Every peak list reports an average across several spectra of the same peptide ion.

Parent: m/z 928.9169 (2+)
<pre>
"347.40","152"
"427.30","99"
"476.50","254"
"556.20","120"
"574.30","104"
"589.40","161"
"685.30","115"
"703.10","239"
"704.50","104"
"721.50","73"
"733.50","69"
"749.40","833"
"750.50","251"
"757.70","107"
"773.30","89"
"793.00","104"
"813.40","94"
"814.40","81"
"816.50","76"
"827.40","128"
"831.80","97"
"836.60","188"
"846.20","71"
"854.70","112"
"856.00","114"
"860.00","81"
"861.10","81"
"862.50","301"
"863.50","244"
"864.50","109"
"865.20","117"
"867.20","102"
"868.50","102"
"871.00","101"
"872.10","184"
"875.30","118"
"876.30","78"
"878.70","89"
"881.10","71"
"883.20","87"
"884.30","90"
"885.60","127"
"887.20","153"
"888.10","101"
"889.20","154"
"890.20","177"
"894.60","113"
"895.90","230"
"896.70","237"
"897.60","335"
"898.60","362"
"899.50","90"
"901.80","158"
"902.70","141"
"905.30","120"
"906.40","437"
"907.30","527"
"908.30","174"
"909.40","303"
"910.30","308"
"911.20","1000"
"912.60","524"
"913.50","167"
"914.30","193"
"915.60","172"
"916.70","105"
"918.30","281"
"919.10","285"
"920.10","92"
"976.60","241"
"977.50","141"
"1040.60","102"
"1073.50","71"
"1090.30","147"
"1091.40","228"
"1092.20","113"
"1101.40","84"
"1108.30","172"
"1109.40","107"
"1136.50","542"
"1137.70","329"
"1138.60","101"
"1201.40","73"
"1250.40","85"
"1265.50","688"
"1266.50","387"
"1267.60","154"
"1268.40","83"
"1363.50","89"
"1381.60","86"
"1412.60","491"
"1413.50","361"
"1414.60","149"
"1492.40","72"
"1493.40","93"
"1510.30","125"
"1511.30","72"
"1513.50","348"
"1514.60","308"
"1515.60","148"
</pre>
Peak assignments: 347.40 = y3, 427.30 = b6-H2O, 574.30 = b7-H2O, 589.40 = y5, 721.50 = b8, 749.40 = y6, 750.50 = y6 isotope, 793.00 = y13++, 836.60 = y14++, 862.50 = y7, 872.10 = y15++, 976.60 = y8, 977.50 = y8 isotope, 1091.40 = b11-NH3, 1108.30 = b11, 1109.40 = b11 isotope, 1136.50 = y9, 1137.70 = y9 isotope, 1265.50 = y10, 1266.50 = y10 isotope, 1363.50 = b13-H2O, 1381.60 = b13, 1412.60 = y11, 1413.50 = y11 isotope, 1492.40 = b14-H2O, 1513.50 = y12, 1514.60 = y12 isotope
Proposed sequence: GGASATFEC[+57.0215]NIC[+57.0215]LETAR
How sure: 99%
Calculated monoisotopic mass: 1855.8193 Da
Matched intensity: 37%
Protein: E3 ubiquitin-protein ligase RNF5 (Rnf5, Q5M807)
Location: 19-35
Taxon: Rattus norvegicus
Order not fixed by the main ion series: T15-R17

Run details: Taxonomy: Rattus norvegicus. Fragmentation mode: CID. Fragment tolerance: 0.5 m/z.